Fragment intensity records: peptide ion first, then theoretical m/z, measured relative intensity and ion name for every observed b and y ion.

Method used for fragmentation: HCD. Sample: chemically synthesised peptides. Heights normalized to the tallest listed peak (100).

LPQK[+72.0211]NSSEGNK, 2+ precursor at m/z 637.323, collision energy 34
147.113 / 7 <y1>,
211.144 / 6 <b2>,
261.156 / 5 <y2>,
318.177 / 12 <y3>,
339.203 / 3 <b3>,
447.220 / 4 <y4>,
468.225 / 1 <y8²⁺>,
532.254 / 5 <y9²⁺>,
534.252 / 5 <y5>,
539.319 / 4 <b4>,
580.781 / 100 <y10²⁺>,
621.284 / 9 <y6>,
653.362 / 3 <b5>,
735.327 / 20 <y7>,
740.394 / 1 <b6>,
827.426 / 1 <b7>,
935.443 / 28 <y8>,
956.468 / 1 <b8>,
1013.490 / 2 <b9>,
1063.501 / 17 <y9>,
1127.533 / 2 <b10>,
1160.554 / 9 <y10>

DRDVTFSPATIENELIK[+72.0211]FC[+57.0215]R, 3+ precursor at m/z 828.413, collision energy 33
175.119 / 33 <y1>,
272.135 / 1 <b2>,
294.143 / 1 <b5²⁺>,
387.162 / 5 <b3>,
411.193 / 5 <b7²⁺>,
454.755 / 2 <y6²⁺>,
459.719 / 5 <b8²⁺>,
486.231 / 14 <b4>,
495.238 / 4 <b9²⁺>,
545.762 / 10 <b10²⁺>,
587.278 / 14 <b5>,
666.825 / 4 <b12²⁺>,
734.347 / 32 <b6>,
788.368 / 24 <b14²⁺>,
821.379 / 100 <b7>,
948.980 / 2 <y15²⁺>,
989.469 / 36 <b9>,
1049.038 / 5 <y17²⁺>,
1090.516 / 49 <b10>,
1203.600 / 13 <b11>,
1332.643 / 20 <b12>,
1446.686 / 4 <b13>,
1575.729 / 9 <b14>,
1688.813 / 3 <b15>,
1801.897 / 3 <b16>

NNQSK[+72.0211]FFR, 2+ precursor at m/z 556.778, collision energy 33
175.119 / 41 <y1>,
229.093 / 18 <b2>,
322.187 / 38 <y2>,
335.190 / 2 <y4²⁺>,
357.152 / 6 <b3>,
442.735 / 5 <y6²⁺>,
469.256 / 59 <y3>,
669.372 / 40 <y4>,
756.404 / 100 <y5>,
884.462 / 59 <y6>,
998.505 / 6 <y7>

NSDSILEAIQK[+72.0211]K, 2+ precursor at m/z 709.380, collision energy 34
147.113 / 14 <y1>,
202.082 / 51 <b2>,
317.109 / 16 <b3>,
347.229 / 53 <y2>,
404.141 / 29 <b4>,
475.287 / 34 <y3>,
517.225 / 6 <b5>,
588.372 / 28 <y4>,
630.309 / 4 <b6>,
659.409 / 49 <y5>,
788.451 / 62 <y6>,
830.389 / 2 <b8>,
901.535 / 100 <y7>,
1014.619 / 20 <y8>,
1101.651 / 23 <y9>,
1216.678 / 20 <y10>,
1303.710 / 3 <y11>

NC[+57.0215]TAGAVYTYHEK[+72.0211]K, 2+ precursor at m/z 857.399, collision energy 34
147.113 / 17 <y1>,
347.229 / 44 <y2>,
476.271 / 24 <y3>,
605.809 / 9 <y9²⁺>,
613.330 / 83 <y4>,
776.394 / 31 <y5>,
877.441 / 45 <y6>,
1040.505 / 93 <y7>,
1139.573 / 52 <y8>,
1210.610 / 29 <y9>,
1267.632 / 100 <y10>,
1338.669 / 58 <y11>,
1439.717 / 54 <y12>

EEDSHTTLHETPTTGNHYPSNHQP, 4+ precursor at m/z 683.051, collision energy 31
116.071 / 57 <y1>,
244.129 / 11 <y2>,
259.092 / 11 <b2>,
291.635 / 1 <y5²⁺>,
340.162 / 8 <y6²⁺>,
374.119 / 1 <b3>,
381.188 / 7 <y3>,
421.693 / 2 <y7²⁺>,
461.151 / 1 <b4>,
490.223 / 5 <y8²⁺>,
495.231 / 7 <y4>,
525.728 / 23 <b9²⁺>,
527.234 / 2 <b14³⁺>,
546.241 / 10 <b15³⁺>,
575.755 / 1 <y10²⁺>,
582.263 / 24 <y5>,
590.249 / 41 <b10²⁺>,
598.210 / 9 <b5>,
606.271 / 1 <y16³⁺>,
626.279 / 8 <y11²⁺>,
629.942 / 14 <b17³⁺>,
640.773 / 17 <b11²⁺>,
676.803 / 4 <y12²⁺>,
677.649 / 1 <y18³⁺>,
679.316 / 100 <y6>,
689.299 / 7 <b12²⁺>,
699.258 / 5 <b6>,
711.331 / 2 <y19³⁺>,
716.647 / 2 <b19³⁺>,
725.329 / 16 <y13²⁺>,
739.823 / 2 <b13²⁺>,
745.658 / 3 <b20³⁺>,
775.853 / 8 <y14²⁺>,
783.672 / 7 <b21³⁺>,
790.347 / 1 <b14²⁺>,
800.306 / 4 <b7>,
818.858 / 4 <b15²⁺>,
824.371 / 14 <y22³⁺>,
829.358 / 5 <b22³⁺>,
840.374 / 6 <y15²⁺>,
842.379 / 16 <y7>,
867.385 / 34 <y23³⁺>,
872.044 / 1 <b23³⁺>,
875.879 / 29 <b16²⁺>,
908.904 / 3 <y16²⁺>,
913.390 / 21 <b8>,
944.409 / 14 <b17²⁺>,
965.446 / 4 <y17²⁺>,
979.438 / 3 <y8>,
1015.969 / 1 <y18²⁺>,
1025.940 / 4 <b18²⁺>,
1050.449 / 5 <b9>,
1066.493 / 2 <y19²⁺>,
1074.467 / 3 <b19²⁺>,
1117.983 / 1 <b20²⁺>,
1175.004 / 10 <b21²⁺>,
1178.539 / 3 <y21²⁺>,
1179.491 / 4 <b10>,
1251.550 / 2 <y11>,
1300.573 / 1 <y23²⁺>,
1307.563 / 1 <b23²⁺>,
1449.651 / 1 <y13>,
1478.639 / 1 <b13>,
1636.708 / 1 <b15>

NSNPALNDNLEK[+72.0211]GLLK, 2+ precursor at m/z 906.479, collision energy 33
147.113 / 19 <y1>,
202.082 / 4 <b2>,
260.197 / 21 <y2>,
373.281 / 3 <y3>,
430.302 / 38 <y4>,
630.419 / 34 <y5>,
664.875 / 5 <y11²⁺>,
748.920 / 47 <y13²⁺>,
759.461 / 27 <y6>,
872.545 / 14 <y7>,
986.588 / 27 <y8>,
1101.615 / 32 <y9>,
1215.658 / 100 <y10>,
1328.742 / 53 <y11>,
1399.779 / 22 <y12>,
1496.832 / 31 <y13>

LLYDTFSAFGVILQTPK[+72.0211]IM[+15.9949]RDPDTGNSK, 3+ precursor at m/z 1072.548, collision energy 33
147.113 / 17 <y1>,
227.175 / 49 <b2>,
506.257 / 34 <y5>,
718.337 / 100 <y7>,
888.433 / 13 <y15²⁺>,
1001.517 / 20 <y17²⁺>,
1079.562 / 32 <y19²⁺>,
1232.131 / 32 <y22²⁺>,
1305.665 / 23 <y23²⁺>,
1546.753 / 36 <y13>

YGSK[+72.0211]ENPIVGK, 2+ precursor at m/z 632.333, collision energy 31
147.113 / 31 <y1>,
204.134 / 100 <y2>,
221.092 / 27 <b2>,
303.203 / 42 <y3>,
308.124 / 5 <b3>,
416.287 / 4 <y4>,
424.693 / 2 <b7²⁺>,
478.774 / 6 <y8²⁺>,
508.240 / 2 <b4>,
513.340 / 31 <y5>,
522.290 / 6 <y9²⁺>,
550.801 / 1 <y10²⁺>,
627.382 / 14 <y6>,
637.283 / 2 <b5>,
751.326 / 12 <b6>,
756.425 / 30 <y7>,
848.378 / 2 <b7>,
956.541 / 9 <y8>,
961.463 / 6 <b8>,
1043.573 / 9 <y9>,
1060.531 / 4 <b9>,
1100.595 / 10 <y10>